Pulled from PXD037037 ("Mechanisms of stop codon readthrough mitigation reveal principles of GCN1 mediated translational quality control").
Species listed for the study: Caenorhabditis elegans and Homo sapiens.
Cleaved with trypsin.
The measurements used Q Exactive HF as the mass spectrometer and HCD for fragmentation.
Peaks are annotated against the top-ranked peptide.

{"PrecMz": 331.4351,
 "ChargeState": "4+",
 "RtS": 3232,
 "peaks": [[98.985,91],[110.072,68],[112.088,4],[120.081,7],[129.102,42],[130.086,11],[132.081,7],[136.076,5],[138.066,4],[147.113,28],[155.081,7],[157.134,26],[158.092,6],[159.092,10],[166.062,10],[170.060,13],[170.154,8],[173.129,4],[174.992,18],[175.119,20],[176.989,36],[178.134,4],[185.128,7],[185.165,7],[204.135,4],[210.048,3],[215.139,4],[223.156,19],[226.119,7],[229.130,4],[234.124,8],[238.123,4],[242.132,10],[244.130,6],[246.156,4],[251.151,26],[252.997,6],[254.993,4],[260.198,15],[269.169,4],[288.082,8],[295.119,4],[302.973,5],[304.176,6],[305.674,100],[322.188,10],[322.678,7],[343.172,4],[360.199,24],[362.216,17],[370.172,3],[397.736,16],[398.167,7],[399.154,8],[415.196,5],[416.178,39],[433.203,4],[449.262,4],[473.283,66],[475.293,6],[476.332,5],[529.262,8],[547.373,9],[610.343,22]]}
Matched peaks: y1 +R at 175.119, y2 +A at 246.156, y3 +N at 360.199, y4 +L at 473.283, y5 +H at 610.343, y5²⁺ at 305.674, y6²⁺ +L at 362.216, y7²⁺ +A at 397.736, b2 +KN(+0.98) at 244.130, b4 +GD at 416.178, b5 +I at 529.262, y1-NH3 at 158.092, y2-NH3 at 229.130, y3-NH3 at 343.172, b2-H2O at 226.119, b4-H2O at 398.167, b4-NH3 at 399.154, int(IA-CO) at 157.134, int(IA) at 185.128, int(LH-CO) at 223.156, int(LH) at 251.151, int(N(+0.98)GD) at 288.082, int(ALH) at 322.188, immonium H at 110.072, immonium R-NH3 at 112.088
Best hit: KN(+0.98)GDIALHLNAR - 0.98
Calculated mass: 1321.7102 Da
Precursor mass error: +0.8 ppm
Backbone bonds with an ion: 9 of 11
From protein: 32 kDa GBP (lec-2, Q20684)
Order not fixed by the main ion series: K1-N2, G3-D4